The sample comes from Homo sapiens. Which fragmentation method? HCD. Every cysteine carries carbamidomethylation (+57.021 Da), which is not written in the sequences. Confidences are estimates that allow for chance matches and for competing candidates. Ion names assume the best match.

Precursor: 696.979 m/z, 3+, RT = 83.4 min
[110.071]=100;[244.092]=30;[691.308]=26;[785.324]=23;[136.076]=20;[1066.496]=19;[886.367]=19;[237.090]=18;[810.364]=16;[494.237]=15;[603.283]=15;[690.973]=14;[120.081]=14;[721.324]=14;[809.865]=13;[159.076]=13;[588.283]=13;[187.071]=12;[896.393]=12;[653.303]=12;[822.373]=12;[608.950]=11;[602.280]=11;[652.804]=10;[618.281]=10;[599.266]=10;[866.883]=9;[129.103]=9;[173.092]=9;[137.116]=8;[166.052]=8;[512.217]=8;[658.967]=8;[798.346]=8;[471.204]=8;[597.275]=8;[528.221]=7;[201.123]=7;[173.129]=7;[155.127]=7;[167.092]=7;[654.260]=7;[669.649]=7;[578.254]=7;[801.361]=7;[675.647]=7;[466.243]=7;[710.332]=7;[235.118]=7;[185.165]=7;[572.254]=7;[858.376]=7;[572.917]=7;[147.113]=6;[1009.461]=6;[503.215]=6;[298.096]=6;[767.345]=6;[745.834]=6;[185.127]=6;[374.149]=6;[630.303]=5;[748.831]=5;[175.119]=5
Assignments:
110.071 → immonium H
159.076 → a2
166.052 → y1
173.092 → y2-64
187.071 → b2
235.118 → internal PH
237.090 → y2
244.092 → b3
298.096 → internal HC
374.149 → y3
471.204 → y4
494.237 → b5
503.215 → y10-18^2
512.217 → y10^2
528.221 → y5
597.275 → y12^2
599.266 → y6
602.280 → b11^2
652.804 → b12^2
653.303 → b12^2 iso1
654.260 → b6
675.647 → precursor-64^3
690.973 → precursor-18^3
691.308 → precursor-17^3
721.324 → y8-64
745.834 → b14^2
767.345 → b7
785.324 → y8
798.346 → y15^2
809.865 → b16^2
810.364 → b16^2 iso1
822.373 → y9-64
866.883 → y16^2
886.367 → y9
896.393 → b8
1009.461 → b9
1066.496 → b10
Best match: DAGLHCLELGHTGEAGPHAM(+15.99) [firm]
PTMs: oxidation on M20; Elemental formula: C86H133N27O30S2; Protein's organism: Homo sapiens